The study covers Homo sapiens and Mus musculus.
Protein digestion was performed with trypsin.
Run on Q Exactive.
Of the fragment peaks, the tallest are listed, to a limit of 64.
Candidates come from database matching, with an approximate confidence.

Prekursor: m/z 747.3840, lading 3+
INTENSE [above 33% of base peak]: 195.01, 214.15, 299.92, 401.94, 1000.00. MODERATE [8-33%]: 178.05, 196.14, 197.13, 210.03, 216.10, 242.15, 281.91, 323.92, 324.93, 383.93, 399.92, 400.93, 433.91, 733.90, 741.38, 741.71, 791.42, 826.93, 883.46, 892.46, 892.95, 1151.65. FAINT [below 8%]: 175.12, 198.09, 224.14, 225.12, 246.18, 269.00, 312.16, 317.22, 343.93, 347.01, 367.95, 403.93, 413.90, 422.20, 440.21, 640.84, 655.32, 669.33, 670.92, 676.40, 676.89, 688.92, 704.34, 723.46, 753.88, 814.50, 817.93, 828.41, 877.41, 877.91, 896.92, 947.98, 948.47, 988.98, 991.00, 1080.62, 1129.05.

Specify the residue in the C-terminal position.
K, that is, lysine.

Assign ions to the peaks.
214.15 = a2 | 224.14 = b2-18 | 225.12 = b2-17 | 242.15 = b2 | 246.18 = y2 | 312.16 = b3-17 | 317.22 = y3 | 440.21 = b4-17 | 676.40 = y12^2 | 723.46 = y6 | 733.90 = y13^2 | 741.38 = parent-18^3 | 741.71 = parent-17^3 | 791.42 = y14^2 | 817.93 = y15-18^2 | 826.93 = y15^2 | 883.46 = y16-18^2 | 892.46 = y16^2 | 892.95 = y16^2 13C | 896.92 = b16-18^2 | 947.98 = y17-17^2 | 988.98 = b18-18^2 | 991.00 = y18-18^2 | 1000.00 = y18^2 | 1080.62 = y9 | 1151.65 = y10

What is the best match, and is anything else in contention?
1. QISQMADDTVAELDRHLAVK - 99%

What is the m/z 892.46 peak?
m/z 892.46 corresponds to y16^2, i.e. the last 16 residues (MADDTVAELDRHLAVK), charge 2+.